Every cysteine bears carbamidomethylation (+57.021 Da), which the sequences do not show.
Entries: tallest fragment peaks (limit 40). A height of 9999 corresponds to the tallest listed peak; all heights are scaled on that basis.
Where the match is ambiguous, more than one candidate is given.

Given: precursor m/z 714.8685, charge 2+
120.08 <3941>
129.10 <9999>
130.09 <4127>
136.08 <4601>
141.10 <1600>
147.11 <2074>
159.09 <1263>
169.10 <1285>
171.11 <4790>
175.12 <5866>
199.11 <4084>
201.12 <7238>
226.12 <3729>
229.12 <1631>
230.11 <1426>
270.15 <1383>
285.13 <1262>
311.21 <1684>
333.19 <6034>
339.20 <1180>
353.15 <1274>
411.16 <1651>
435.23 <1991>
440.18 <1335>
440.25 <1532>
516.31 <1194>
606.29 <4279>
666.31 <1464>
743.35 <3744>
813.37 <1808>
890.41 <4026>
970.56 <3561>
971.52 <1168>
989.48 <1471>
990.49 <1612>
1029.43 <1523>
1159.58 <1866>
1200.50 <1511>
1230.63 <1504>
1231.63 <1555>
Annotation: 129.10 -> y1-18, 333.19 -> y2, 171.11 -> a2, 606.29 -> y5, 130.09 -> y1-17, 199.11 -> b2, 890.41 -> y7, 120.08 -> Imm-F, 743.35 -> y6, 226.12 -> PAG internal, 147.11 -> y1, 1159.58 -> y10, 411.16 -> HTGD internal, 990.49 -> y8 13C, 141.10 -> PA-28 internal, 440.25 -> b5, 1230.63 -> y11, 989.48 -> y8, 270.15 -> b3, 169.10 -> PA internal, 159.09 -> Imm-W, 285.13 -> FH internal, 339.20 -> PAGL internal
Proposed peptides:
#1 TPAGLVFHTGDWK: 99%
Mods: none | Error: +1.9 ppm | Explained intensity: 63% | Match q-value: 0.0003 | Precursor neutral mass: 1427.722 Da | Order taken from the database: T1-P2, G4-L5, T9-D11

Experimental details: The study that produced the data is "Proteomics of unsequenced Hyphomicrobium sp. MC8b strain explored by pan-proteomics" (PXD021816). The sample was taken from Hyphomicrobium sp. MC8b. Conditions of this sample: strain: MC8b; material: cells; medium: mineral minimal medium; time: exponential phase; genome: PRJEB40967. The peptides come from proteins digested with trypsin. The instrument was Q Exactive HF.